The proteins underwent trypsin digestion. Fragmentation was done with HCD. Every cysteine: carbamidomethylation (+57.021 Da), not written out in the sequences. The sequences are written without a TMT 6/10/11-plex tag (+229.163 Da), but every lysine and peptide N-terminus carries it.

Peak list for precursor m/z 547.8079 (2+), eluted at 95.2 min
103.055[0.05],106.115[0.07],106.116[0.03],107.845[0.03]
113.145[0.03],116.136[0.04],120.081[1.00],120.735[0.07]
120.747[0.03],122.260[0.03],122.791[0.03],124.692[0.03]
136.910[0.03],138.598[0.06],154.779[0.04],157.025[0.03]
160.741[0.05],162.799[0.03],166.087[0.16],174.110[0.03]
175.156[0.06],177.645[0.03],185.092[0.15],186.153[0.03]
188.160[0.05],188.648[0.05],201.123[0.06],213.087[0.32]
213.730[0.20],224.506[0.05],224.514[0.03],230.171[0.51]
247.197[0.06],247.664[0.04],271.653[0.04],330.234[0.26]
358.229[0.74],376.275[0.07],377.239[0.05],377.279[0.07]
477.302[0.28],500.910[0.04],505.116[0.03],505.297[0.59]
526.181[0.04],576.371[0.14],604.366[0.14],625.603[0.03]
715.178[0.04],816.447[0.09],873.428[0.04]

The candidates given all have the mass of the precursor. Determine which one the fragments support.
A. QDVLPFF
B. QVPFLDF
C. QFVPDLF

C (QFVPDLF).

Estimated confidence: 0.90
Peak labels: 120.081 Imm-F; 166.087 y1; 185.092 internal PD-CO; 213.087 internal PD; 230.171 whole tag; 330.234 a1; 358.229 b1; 477.302 a2; 505.297 b2; 576.371 a3; 604.366 b3; 816.447 b5